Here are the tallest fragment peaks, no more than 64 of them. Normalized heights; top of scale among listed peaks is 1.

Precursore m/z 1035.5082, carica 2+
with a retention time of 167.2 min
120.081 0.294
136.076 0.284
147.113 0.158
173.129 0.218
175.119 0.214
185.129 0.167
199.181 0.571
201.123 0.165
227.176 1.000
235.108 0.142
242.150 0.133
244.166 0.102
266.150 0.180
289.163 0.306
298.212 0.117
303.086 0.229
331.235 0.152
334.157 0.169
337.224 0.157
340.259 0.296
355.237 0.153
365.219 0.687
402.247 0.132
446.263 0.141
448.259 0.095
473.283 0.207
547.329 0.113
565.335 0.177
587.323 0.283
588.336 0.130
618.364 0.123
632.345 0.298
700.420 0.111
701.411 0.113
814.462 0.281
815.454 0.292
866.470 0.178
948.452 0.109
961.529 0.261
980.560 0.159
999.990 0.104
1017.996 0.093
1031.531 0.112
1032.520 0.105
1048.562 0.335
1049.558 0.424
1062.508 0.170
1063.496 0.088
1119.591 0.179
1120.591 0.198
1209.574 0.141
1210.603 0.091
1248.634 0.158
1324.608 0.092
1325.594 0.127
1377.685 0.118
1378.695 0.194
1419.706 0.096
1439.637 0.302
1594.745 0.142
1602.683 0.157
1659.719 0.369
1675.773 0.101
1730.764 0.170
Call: LLLAGYDDFNCNVWDALK
Confidence: almost certain, 99%
Monoisotopic mass: 2068.9928 Da; Mass error: +4.4 ppm; Intensity explained: 39%; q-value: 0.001; Organism: Homo sapiens; Measured neutral mass: 2069.002 Da
Peak labels: y1 147.113; y3 331.235; y4 446.263; y5 632.345; y8 948.452; y9 1062.508; y10 1209.574; y11 1324.608; y12 1439.637; y13 1602.683; y14 1659.719; y15 1730.764; b2 227.176; b3 340.259; a2 199.181; int. LAG 242.150; int. LLA 298.212; int. LLAG 355.237; F immonium 120.081; Y immonium 136.076

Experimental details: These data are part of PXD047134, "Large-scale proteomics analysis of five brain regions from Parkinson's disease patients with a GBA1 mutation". The specimen is from Homo sapiens. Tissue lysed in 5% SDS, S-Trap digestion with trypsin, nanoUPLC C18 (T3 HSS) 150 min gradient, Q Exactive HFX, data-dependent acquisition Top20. The sample: material: brain tissue; clinical group: idiopathic Parkinson's disease. Digested with trypsin. Spectra were acquired by HCD fragmentation.